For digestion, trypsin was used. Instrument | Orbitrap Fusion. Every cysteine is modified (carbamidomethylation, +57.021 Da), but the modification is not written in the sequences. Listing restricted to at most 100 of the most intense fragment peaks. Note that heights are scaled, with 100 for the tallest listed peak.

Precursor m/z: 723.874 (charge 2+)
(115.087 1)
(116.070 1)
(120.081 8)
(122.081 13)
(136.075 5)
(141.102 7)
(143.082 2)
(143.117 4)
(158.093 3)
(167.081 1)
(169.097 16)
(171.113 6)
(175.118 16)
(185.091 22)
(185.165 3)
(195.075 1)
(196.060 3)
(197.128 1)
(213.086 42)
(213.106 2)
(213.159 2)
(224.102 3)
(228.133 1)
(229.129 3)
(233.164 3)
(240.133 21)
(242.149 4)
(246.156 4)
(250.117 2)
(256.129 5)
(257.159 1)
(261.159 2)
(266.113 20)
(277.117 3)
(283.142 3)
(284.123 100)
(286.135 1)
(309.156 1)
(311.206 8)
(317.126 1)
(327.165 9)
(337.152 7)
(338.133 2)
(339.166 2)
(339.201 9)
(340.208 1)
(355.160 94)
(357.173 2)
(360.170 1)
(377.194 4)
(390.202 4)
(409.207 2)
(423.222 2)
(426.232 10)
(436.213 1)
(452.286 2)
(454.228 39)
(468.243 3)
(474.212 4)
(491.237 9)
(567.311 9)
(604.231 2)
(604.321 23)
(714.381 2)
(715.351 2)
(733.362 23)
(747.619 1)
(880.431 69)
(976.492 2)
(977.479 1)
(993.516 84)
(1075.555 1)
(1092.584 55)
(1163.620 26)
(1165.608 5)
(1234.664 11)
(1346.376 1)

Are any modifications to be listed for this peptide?
No, nothing to report.

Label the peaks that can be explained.
internal AA-CO at 115.087; F immonium at 120.081; internal PA-CO at 141.102; internal AA at 143.082; internal AV-CO at 143.117; y1-NH3 at 158.093; internal PA at 169.097; internal AV at 171.113; y1 at 175.118; a2 at 185.091; internal VL-CO at 185.165; b2-H2O at 195.075; b2 at 213.086; internal VL at 213.159; internal IN at 228.133; y2-NH3 at 229.129; internal LF-CO at 233.164; internal PAA at 240.133; internal AAV at 242.149; y2 at 246.156; a3 at 256.129; internal LF at 261.159; b3-H2O at 266.113; internal FE at 277.117; b3 at 284.123; internal NMA at 317.126; a4 at 327.165; b4-H2O at 337.152; internal EIN-H2O at 339.166; internal PAAV at 339.201; b4 at 355.160; internal EIN at 357.173; y3-NH3 at 360.170; y3 at 377.194; internal LFE at 390.202; a5 at 426.232; b5-H2O at 436.213; internal PAAVL at 452.286; b5 at 454.228; y4-NH3 at 474.212; y4 at 491.237; b6 at 567.311; y5 at 604.321; b7 at 714.381; p-NH3(2+) at 715.351; y6 at 733.362; y7 at 880.431; y8-NH3 at 976.492; y8 at 993.516; y9-NH3 at 1075.555; y9 at 1092.584; y10 at 1163.620; y11 at 1234.664

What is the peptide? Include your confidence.
DPAAVLFEINMAR 0.99

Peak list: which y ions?
y1, y2, y3, y4, y5, y6, y7, y8, y9, y10 and y11.

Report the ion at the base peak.
That's b3 at m/z 284.123, in other words the first 3 residues (DPA), charge 1+.